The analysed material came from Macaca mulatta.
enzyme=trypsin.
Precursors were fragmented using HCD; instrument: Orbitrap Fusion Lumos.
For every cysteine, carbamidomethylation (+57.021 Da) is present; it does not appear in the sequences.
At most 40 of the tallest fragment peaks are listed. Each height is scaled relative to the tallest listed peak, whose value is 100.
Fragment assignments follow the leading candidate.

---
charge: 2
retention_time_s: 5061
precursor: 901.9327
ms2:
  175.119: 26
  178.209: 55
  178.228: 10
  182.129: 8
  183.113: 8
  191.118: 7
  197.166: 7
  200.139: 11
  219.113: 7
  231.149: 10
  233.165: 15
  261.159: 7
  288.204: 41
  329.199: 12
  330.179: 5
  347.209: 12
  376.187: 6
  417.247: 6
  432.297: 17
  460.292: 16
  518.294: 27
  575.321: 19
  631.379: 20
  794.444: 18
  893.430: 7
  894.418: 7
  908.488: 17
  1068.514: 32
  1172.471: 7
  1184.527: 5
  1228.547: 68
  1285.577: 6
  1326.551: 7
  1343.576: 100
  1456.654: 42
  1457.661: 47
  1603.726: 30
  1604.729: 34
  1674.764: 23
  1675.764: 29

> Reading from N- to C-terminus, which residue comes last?
Arginine, written R.

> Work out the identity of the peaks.
mz,ion
1343.576,y10
1228.547,y9
1457.661,y11 iso1
1456.654,y11
288.204,y2
1604.729,y12 iso1
1068.514,y8
1603.726,y12
1675.764,y13 iso1
518.294,y4
175.119,y1
1674.764,y13
631.379,y5
575.321,b5
794.444,y6
908.488,y7
432.297,a4
460.292,b4
233.165,int(FL-CO)
329.199,b3-H2O
347.209,b3
200.139,b2
182.129,b2-H2O
183.113,b2-NH3
219.113,int(AF)
1326.551,y10-NH3
261.159,int(FL)
191.118,int(AF-CO)
1285.577,b10
417.247,y3
376.187,int(FLD)
330.179,b3-NH3

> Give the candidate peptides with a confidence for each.
KAFLDCCNYITELR (confidence 99%)

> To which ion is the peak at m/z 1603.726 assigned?
For m/z 1603.726, the assignment is y12: the last 12 residues (FLDCCNYITELR), charge 1+.

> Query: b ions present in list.
b2, b3, b4, b5 and b10.

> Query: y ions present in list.
y1, y2, y3, y4, y5, y6, y7, y8, y9, y10, y11, y12 and y13.

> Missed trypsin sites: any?
Cleavage did not occur after K1; the total is 1.